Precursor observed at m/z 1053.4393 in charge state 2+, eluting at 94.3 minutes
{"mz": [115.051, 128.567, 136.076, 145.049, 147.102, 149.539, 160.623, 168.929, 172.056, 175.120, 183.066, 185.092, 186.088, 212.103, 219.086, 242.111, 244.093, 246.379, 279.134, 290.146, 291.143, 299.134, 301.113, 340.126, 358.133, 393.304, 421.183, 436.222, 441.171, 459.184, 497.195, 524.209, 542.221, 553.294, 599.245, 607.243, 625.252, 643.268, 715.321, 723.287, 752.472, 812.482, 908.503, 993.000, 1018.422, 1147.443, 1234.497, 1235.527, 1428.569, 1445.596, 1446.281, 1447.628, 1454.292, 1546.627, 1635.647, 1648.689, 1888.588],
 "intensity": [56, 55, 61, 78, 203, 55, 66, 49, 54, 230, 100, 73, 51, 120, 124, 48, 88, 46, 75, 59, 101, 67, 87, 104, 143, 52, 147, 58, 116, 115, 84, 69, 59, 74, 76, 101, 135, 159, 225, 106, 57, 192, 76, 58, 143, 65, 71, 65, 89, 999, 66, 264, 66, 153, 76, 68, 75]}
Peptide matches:
#1 GGAGDTTTPNSETSDFFMDR, probability 99%
Formula: C86H128N24O36S
Mass error: -0.2 ppm
Backbone bonds with an ion: 12 of 19
From protein: Dynein axonemal intermediate chain 4 (BOP5, Q5XPS1)
Residues: 101-120
Taxon: Chlamydomonas reinhardtii
Measured neutral mass: 2104.864 Da
Peak identities: 115.051 -> b2, 175.120 -> y1, 186.088 -> b3, 212.103 -> internal PN, 244.093 -> internal AGD, 290.146 -> y2, 299.134 -> internal PNS, 301.113 -> internal GAGD, 340.126 -> b5-H2O, 358.133 -> b5, 421.183 -> y3, 441.171 -> b6-H2O, 459.184 -> b6, 542.221 -> b7-H2O, 643.268 -> b8-H2O, 715.321 -> y5, 1018.422 -> y8, 1234.497 -> y10, 1428.569 -> y12-NH3, 1445.596 -> y12, 1546.627 -> y13

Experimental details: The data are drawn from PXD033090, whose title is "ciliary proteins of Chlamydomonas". The specimen is from Chlamydomonas reinhardtii. Experimental condition: strain: 21gr (CC-1690, mt+); genotype: wild type; material: cilia. Protease: trypsin. Spectra from Q Exactive HF, fragmentation method HCD.